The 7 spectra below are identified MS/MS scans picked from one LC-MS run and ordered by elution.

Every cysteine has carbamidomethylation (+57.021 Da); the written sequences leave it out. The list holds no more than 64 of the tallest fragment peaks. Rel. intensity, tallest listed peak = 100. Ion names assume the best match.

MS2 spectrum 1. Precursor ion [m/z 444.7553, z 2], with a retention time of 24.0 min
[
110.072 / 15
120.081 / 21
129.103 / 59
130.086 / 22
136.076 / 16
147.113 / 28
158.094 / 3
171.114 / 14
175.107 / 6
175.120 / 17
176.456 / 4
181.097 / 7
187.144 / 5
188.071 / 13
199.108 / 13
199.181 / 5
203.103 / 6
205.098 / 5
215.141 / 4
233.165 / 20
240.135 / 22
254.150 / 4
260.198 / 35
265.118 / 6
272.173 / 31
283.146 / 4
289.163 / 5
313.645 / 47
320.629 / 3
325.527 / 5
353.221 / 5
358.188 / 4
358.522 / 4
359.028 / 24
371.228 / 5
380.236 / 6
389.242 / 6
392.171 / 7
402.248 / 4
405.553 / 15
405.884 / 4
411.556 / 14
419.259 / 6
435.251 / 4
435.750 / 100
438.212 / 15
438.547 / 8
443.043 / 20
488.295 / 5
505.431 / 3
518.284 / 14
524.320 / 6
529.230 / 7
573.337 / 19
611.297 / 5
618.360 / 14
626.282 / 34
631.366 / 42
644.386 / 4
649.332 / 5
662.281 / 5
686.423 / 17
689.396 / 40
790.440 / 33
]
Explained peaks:
parent-18(2+) 435.750
y1-18 129.103
y5 631.366
y2 260.198
y1 147.113
y1-17 130.086
b2-18 240.135
y4 518.284
y6(2+) 380.236
y3 389.242
b3-18 353.221
b3 371.228
Likeliest peptide: EKLEELK (90%)
Mods: none
Error: -0.4 ppm
Explained intensity: 36%
Order not shown by the fragments: none

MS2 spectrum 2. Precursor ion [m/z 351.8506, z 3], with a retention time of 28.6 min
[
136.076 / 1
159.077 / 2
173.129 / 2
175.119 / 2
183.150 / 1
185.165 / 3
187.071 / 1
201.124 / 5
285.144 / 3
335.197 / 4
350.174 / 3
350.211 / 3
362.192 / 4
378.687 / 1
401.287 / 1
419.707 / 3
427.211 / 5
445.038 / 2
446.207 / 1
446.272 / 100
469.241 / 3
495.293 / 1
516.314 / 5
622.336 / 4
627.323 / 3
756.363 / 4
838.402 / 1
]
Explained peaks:
b2 201.124
y6 756.363
y7(3+) 285.144
y5 627.323
a2 173.129
y1 175.119
y6(2+) 378.687
Likeliest peptide: LSPEDIHSR (90%)
Mods: none
Error: +4.6 ppm
Explained intensity: 12%
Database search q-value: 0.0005
Protein match: Tyrosine-protein phosphatase non-receptor type substrate 1 (Sirpa, P97710)
Organism: Rattus norvegicus
Order not shown by the fragments: L1-S2, D5-S8

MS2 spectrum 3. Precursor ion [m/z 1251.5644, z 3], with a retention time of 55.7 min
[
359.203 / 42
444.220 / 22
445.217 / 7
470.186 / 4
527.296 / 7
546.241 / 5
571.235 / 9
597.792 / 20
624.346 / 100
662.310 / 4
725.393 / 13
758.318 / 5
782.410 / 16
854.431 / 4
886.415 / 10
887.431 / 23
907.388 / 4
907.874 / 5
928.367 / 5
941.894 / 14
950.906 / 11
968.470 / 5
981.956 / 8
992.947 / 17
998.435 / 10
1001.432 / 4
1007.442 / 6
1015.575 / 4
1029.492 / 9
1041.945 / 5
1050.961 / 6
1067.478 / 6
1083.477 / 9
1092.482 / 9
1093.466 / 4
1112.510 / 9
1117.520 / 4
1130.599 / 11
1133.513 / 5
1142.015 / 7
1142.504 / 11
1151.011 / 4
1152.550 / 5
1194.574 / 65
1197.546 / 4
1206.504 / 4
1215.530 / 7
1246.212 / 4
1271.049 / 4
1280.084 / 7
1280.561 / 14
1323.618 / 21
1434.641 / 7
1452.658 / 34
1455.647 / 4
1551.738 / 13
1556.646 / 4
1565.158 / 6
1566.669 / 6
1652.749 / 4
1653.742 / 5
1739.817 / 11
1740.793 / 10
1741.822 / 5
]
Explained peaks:
y6 624.346
y11 1194.574
y3 359.203
y13 1452.658
y12 1323.618
y11(2+) 597.792
b18-18(2+) 941.894
y14 1551.738
y7 725.393
y16 1739.817
b18(2+) 950.906
b22-17(2+) 1142.504
b19-18(2+) 998.435
b8 886.415
b10 1112.510
b21-18(2+) 1092.482
PENET internal 571.235
y13-18 1434.641
b23(2+) 1215.530
b24(2+) 1280.084
y5 527.296
b22-18(2+) 1142.015
b19(2+) 1007.442
b29(2+) 1565.158
b20(2+) 1050.961
b31-17(2+) 1653.742
b7 758.318
b20-18(2+) 1041.945
y9 968.470
y15 1652.749
b17(2+) 907.388
y12(2+) 662.310
y8 854.431
b24-18(2+) 1271.049
b22(2+) 1151.011
EPEN internal 470.186
b29-17(2+) 1556.646
Likeliest peptide: LAEGEEEKPEPDGSSEESISTVEEPENETPPAPSR (99%)
Mods: none
Error: +0.1 ppm
Explained intensity: 70%
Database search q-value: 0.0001
Protein match: Heterochromatin protein 1-binding protein 3 (Hp1bp3, Q6P747)
Organism: Rattus norvegicus
Order not shown by the fragments: L1-E7, P9-E10, P11-E17, P25-E26, P31-A32, P33-R35

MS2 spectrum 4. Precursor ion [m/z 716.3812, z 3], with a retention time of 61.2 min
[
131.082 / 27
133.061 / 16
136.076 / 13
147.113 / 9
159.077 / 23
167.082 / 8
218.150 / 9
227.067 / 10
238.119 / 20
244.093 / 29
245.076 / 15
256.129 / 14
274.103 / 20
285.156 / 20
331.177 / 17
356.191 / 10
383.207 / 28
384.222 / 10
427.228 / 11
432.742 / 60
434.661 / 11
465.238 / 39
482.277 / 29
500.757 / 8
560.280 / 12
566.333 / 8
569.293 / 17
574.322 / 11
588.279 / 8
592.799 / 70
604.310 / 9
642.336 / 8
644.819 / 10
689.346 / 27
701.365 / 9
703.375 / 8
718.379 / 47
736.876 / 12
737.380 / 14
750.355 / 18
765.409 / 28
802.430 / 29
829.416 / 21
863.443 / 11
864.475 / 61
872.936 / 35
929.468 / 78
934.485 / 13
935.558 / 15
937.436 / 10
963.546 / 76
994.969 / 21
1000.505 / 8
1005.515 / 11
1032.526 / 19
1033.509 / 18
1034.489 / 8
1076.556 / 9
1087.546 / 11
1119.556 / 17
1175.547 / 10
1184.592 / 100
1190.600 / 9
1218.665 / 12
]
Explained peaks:
y11 1184.592
y8 929.468
b9 963.546
y11(2+) 592.799
b8 864.475
b8(2+) 432.742
y8(2+) 465.238
b9(2+) 482.277
b7 765.409
b7(2+) 383.207
SA-28 internal 131.082
SA internal 159.077
PSA-18 internal 238.119
b5 569.293
PSA internal 256.129
b12 1218.665
b11(2+) 574.322
y10 1087.546
y5 604.310
y6 703.375
y9 1000.505
y9(2+) 500.757
y12(2+) 642.336
Likeliest peptide: SRPPMPVVVPSAPEVQEATR (90%)
Mods: none
Error: +0.6 ppm
Explained intensity: 54%
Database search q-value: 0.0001
Protein match: Neogenin (Neo1, P97603)
Organism: Rattus norvegicus
Order not shown by the fragments: S1-M5, P6-V7, P13-E14, Q16-R20

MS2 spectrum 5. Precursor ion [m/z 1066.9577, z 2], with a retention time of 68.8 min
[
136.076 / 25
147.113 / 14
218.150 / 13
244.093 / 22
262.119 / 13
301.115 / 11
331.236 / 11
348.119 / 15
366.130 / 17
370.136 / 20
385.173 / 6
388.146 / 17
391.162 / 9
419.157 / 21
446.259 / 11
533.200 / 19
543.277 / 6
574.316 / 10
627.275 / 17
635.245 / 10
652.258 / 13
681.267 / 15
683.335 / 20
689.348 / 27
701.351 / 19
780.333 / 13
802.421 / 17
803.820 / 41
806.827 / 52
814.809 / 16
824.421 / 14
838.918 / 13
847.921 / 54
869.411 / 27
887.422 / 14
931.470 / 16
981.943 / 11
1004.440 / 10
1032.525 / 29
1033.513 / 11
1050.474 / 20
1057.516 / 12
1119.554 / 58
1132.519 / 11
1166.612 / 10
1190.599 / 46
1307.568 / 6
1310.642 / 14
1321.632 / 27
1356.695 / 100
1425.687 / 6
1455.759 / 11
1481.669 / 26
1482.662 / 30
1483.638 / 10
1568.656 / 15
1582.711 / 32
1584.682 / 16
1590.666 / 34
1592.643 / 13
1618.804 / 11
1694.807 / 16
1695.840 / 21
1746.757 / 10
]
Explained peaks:
y10 1119.554
y11 1190.599
y14 1582.711
y13+i 1482.662
y9 1032.525
y12 1321.632
y6 689.348
y13 1481.669
imm. Y 136.076
b2 244.093
b4-18 370.136
b5-18 533.200
b4 388.146
y8 931.470
y1 147.113
b6 652.258
y2 218.150
b3 301.115
y3 331.236
y4 446.259
y5 574.316
Likeliest peptide: DQGSYTCMASTELDQDLAK (99%)
Mods: only the fixed ones
Error: -1.4 ppm
Explained intensity: 37%
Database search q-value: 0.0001
Protein match: Neurofascin (Nfasc, P97685)
Organism: Rattus norvegicus
Order not shown by the fragments: D1-Q2, E12-L13

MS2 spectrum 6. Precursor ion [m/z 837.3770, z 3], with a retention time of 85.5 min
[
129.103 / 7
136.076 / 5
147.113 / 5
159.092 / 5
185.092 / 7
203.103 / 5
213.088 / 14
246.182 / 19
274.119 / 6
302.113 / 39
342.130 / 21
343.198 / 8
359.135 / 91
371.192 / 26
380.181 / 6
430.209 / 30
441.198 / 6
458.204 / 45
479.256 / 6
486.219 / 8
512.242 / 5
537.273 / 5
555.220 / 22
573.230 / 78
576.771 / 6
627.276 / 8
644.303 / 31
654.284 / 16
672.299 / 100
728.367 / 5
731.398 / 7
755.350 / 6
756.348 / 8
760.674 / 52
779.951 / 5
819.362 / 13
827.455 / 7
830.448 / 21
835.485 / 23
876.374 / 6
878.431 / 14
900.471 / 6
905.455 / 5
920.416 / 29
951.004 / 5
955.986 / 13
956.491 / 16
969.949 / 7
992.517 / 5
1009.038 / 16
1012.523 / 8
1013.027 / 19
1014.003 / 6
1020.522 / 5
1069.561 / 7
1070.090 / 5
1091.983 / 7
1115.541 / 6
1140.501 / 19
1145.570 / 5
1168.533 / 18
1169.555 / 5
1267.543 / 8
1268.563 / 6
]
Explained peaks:
y20(3+) 760.674
y16(2+) 920.416
y20(2+) 1140.501
y2 246.182
b2-18 213.088
y13(2+) 756.348
y3-18 343.198
y1-18 129.103
y19(2+) 1091.983
y17(2+) 969.949
y10(2+) 576.771
y15-17(2+) 876.374
y1 147.113
a2 203.103
Likeliest peptide: ETPDEVAQEMIDSGFFHESDVK (90%)
Mods: none
Error: +5.4 ppm
Explained intensity: 19%
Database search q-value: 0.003
Order not shown by the fragments: E1-T2, D4-E5, A7-E9, M10-D12, S13-D20

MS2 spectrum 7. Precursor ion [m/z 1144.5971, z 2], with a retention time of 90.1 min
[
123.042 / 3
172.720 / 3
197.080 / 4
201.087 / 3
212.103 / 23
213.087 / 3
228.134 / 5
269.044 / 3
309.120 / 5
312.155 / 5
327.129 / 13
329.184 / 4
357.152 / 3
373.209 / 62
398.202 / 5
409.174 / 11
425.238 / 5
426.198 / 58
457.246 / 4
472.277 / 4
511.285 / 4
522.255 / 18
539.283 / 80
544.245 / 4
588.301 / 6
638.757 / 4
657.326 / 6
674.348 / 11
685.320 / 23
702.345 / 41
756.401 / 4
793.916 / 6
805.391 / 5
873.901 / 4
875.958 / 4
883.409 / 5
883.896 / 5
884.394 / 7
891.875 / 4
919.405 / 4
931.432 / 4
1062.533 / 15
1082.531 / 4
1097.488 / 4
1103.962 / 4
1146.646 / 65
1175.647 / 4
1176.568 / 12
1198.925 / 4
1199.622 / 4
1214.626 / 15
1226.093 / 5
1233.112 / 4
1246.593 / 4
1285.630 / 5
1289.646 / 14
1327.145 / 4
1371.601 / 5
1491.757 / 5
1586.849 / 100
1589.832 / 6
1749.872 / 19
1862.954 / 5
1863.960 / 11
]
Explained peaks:
y15 1586.849
b5 539.283
y3 373.209
b4 426.198
b6 702.345
b2 212.103
b6-17 685.320
b5-17 522.255
y10 1062.533
b3 327.129
a6 674.348
b4-17 409.174
y15(2+) 793.916
PDVLY internal 588.301
LN internal 228.134
PDVL internal 425.238
PDV internal 312.155
a4 398.202
b3-18 309.120
y4 472.277
y11 1175.647
a5 511.285
PD internal 213.087
Likeliest peptide: NPDVLYPSLNIGSFDLAVPEK (90%)
Mods: none
Error: +2.6 ppm
Explained intensity: 64%
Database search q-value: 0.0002
Protein match: Alpha-1,3/1,6-mannosyltransferase ALG2 (Alg2, A6KJG8)
Organism: Rattus norvegicus
Order not shown by the fragments: N1-P2, P7-N10, G12-A17, P19-K21

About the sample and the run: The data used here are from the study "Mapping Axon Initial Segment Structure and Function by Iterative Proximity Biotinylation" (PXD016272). The sample originates from Rattus norvegicus. Experimental condition: strain: Sprague-Dawley; material: primary hippocampal neurons; extract: streptavidin pull-down of biotinylated proteins. The protease here was trypsin. MS2 fragmentation method: HCD.